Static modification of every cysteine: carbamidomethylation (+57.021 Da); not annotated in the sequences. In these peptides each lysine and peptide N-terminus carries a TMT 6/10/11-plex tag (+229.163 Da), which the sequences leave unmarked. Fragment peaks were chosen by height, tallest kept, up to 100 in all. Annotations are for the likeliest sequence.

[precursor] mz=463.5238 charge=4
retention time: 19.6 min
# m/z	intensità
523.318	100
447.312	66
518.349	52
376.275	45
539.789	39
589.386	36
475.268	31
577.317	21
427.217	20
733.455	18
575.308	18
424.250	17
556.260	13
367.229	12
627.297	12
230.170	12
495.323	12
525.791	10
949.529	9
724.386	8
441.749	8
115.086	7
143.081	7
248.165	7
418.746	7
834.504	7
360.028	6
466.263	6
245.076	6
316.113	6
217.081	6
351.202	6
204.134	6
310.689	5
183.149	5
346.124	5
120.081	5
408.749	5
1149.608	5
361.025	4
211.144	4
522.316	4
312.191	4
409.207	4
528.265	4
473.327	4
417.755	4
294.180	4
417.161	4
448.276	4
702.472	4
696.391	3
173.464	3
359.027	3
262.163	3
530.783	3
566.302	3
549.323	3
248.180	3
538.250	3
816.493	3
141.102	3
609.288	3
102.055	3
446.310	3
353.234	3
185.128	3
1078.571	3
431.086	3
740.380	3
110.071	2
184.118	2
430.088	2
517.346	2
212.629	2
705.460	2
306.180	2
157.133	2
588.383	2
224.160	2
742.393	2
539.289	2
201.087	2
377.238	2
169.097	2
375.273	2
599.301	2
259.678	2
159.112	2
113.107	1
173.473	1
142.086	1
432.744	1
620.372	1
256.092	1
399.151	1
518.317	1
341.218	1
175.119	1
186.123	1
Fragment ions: 376.275 (y1), 447.312 (y2), 224.160 (y2++), 518.349 (y3), 259.678 (y3++), 589.386 (y4), 702.472 (y5), 367.229 (b1), 184.118 (b1++), 424.250 (b2), 212.629 (b2++), 523.318 (b3), 262.163 (b3++), 620.372 (b4), 310.689 (b4++), 733.455 (b5), 834.504 (b6), 417.755 (b6++), 949.529 (b7), 475.268 (b7++), 1078.571 (b8), 539.789 (b8++), 1149.608 (b9), 575.308 (b9++), 816.493 (b6-H2O), 408.749 (b6-H2O++), 466.263 (b7-H2O++), 530.783 (b8-H2O++), 566.302 (b9-H2O++), 495.323 (a3), 705.460 (a5), 115.086 (int. AA-CO), 143.081 (int. AA), 157.133 (int. AL-CO), 183.149 (int. PL-CO), 185.128 (int. AL), 201.087 (int. EA), 211.144 (int. PL), 217.081 (int. TD), 245.076 (int. DE), 294.180 (int. PLT-H2O), 312.191 (int. PLT), 316.113 (int. DEA), 346.124 (int. TDE), 417.161 (int. TDEA), 427.217 (int. PLTD), 556.260 (int. PLTDE), 627.297 (int. PLTDEA), 102.055 (imm(E)), 110.071 (imm(H)), 230.170 (tag ion)
Possible peptides:
1. HGVPLTDEALAAAK - high
Modified residues: only the fixed ones | Chemical formula: C77[13C]8H141N19[15N]2O24 | Precursor error: -0.3 ppm | Backbone bonds with an ion: 13 of 13 | Species: Chaetomium thermophilum | Measured neutral mass: 1850.066 Da | Residues whose order the peaks leave open: none

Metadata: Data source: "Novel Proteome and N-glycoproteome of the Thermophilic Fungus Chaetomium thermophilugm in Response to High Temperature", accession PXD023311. The origin of the sample is Thermochaetoides thermophila. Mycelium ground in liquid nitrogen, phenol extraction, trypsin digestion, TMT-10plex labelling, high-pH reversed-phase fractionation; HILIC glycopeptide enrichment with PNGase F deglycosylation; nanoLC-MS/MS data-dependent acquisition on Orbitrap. The digest was prepared with trypsin. The mass spectrometer used was Q Exactive Plus, with HCD as the fragmentation method.